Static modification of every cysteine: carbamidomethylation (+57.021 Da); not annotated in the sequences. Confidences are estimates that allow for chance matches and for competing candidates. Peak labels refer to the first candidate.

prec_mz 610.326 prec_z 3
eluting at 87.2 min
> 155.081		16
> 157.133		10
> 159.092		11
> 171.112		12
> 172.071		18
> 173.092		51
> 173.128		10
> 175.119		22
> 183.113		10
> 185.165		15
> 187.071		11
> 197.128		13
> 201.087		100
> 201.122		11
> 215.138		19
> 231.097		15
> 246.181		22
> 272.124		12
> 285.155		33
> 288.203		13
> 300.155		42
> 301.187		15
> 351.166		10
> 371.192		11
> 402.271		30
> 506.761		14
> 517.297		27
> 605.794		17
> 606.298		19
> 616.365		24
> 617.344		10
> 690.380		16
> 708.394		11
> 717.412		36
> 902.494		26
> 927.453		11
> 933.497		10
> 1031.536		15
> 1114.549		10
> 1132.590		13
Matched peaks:
171.112,IG internal
172.071,GN internal
173.092,a(2)
173.128,y(3)++
183.113,TV-H2O internal
187.071,EG internal
197.128,LT-H2O internal
201.087,b(2)
201.122,TV internal
215.138,LT internal
231.097,TE internal
246.181,y(2)
272.124,VDG internal
285.155,IGN internal
300.155,b(3)
371.192,VDGV internal
402.271,y(4)
517.297,y(5)
616.365,y(6)
717.412,y(7)
902.494,y(9)
1031.536,y(10)
1132.590,y(11)
Matches:
1. AEVIGNLTEGQTVDGVVK - almost certain
Molecular formula: C78H133N21O29; Calculated mass: 1827.9578 Da; Backbone bonds with an ion: 11 of 17; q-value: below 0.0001; Species: Ruegeria pomeroyi

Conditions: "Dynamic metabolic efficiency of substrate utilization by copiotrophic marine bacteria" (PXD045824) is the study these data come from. Organisms in this study: Alteromonas macleodii and Ruegeria pomeroyi DSS-3. Sample details: strain: DSS-3; material: cells; medium: acetate. The peptides result from digestion with trypsin. Acquisition instrument: Orbitrap Fusion.